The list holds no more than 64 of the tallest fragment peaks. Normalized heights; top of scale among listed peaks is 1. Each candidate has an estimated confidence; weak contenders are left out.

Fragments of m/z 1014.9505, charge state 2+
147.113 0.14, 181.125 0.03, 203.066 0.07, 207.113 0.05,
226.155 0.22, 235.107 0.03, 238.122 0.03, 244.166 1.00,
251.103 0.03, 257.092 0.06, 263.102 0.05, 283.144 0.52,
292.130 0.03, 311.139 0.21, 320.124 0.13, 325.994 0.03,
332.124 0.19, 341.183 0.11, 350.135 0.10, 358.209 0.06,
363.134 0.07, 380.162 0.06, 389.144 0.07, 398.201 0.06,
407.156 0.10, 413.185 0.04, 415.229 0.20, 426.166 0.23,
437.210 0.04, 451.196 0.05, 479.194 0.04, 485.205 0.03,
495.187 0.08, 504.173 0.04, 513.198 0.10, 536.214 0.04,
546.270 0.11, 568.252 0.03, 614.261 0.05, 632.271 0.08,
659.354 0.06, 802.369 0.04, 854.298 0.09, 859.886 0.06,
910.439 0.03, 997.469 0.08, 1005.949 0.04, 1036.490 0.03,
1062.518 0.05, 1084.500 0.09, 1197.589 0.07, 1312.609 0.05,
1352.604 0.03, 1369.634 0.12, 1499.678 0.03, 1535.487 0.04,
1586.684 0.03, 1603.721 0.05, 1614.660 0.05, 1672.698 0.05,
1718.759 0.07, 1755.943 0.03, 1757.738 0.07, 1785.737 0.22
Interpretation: no peptide assigned
Measured neutral mass: 2027.886 Da

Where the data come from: Sample origin: Rattus norvegicus. Recorded for this sample: strain: Wistar; material: cerebrospinal fluid extracellular vesicles; extract: size-exclusion EV isolation, RIPA lysis, tryptic digest. Proteins were subjected to digestion with trypsin. The peptides were measured on Q Exactive HF-X.